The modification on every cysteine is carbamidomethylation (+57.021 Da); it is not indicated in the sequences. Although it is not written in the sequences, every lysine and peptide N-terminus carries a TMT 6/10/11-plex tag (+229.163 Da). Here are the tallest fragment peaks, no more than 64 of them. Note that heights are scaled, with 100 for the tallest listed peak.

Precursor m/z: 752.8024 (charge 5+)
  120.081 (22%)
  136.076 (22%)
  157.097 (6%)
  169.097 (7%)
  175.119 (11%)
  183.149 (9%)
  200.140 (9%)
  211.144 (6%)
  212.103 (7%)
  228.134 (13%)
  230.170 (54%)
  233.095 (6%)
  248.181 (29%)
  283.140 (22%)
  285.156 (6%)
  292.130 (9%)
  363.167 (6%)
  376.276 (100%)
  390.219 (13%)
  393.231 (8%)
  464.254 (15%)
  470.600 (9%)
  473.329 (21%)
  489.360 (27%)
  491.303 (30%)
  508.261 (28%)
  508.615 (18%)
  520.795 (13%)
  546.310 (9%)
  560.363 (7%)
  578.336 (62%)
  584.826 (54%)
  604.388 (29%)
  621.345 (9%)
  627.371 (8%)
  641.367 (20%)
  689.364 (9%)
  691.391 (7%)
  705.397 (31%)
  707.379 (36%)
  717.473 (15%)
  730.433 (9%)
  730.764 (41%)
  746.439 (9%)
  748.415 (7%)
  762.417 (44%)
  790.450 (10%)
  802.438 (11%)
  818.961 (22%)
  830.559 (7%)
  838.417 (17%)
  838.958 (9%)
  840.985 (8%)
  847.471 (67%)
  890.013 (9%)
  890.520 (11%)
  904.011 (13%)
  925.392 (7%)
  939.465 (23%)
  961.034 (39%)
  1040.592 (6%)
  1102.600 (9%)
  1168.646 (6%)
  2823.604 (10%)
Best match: RFQEHLQLQNLGINPANIGFSTLTMESDK (99%)
Mods: only the fixed ones; Monoisotopic mass: 3758.9820 Da; Matched intensity: 67%; Bonds covered: 16 of 28; Taxon: Homo sapiens; Precursor neutral mass: 3758.976 Da; Stretches of unproven order: R1-H5, P15-L23
Labelled peaks:
- 376.276: y1
- 491.303: y2
- 578.336: y3
- 707.379: y4
- 838.417: y5
- 939.465: y6
- 464.254: b5^2
- 1040.592: b6
- 520.795: b6^2
- 1168.646: b7
- 584.826: b7^2
- 390.219: b7^3
- 641.367: b8^2
- 705.397: b9^2
- 470.600: b9^3
- 762.417: b10^2
- 508.615: b10^3
- 818.961: b11^2
- 546.310: b11^3
- 847.471: b12^2
- 904.011: b13^2
- 961.034: b14^2
- 689.364: y4-H2O
- 838.958: b12-NH3^2
- 169.097: internal PA
- 200.140: internal NL-CO
- 212.103: internal NP
- 228.134: internal NL
- 233.095: internal TM
- 283.140: internal NPA
- 285.156: internal NLG
- 292.130: internal GFS
- 120.081: imm(F)
- 230.170: intact tag

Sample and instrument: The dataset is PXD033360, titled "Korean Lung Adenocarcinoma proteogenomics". The sample under study is from Homo sapiens. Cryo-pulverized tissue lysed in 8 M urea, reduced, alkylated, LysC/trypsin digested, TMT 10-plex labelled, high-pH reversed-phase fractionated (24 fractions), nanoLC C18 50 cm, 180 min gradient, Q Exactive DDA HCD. Sample details: material: lung tissue; clinical group: never-smoker lung adenocarcinoma without EGFR or ALK alteration; extract: tryptic peptides, high-pH reversed-phase fraction, global proteome; fraction: 11. Protease for the digest: trypsin. MS/MS on Q Exactive, fragmentation by HCD.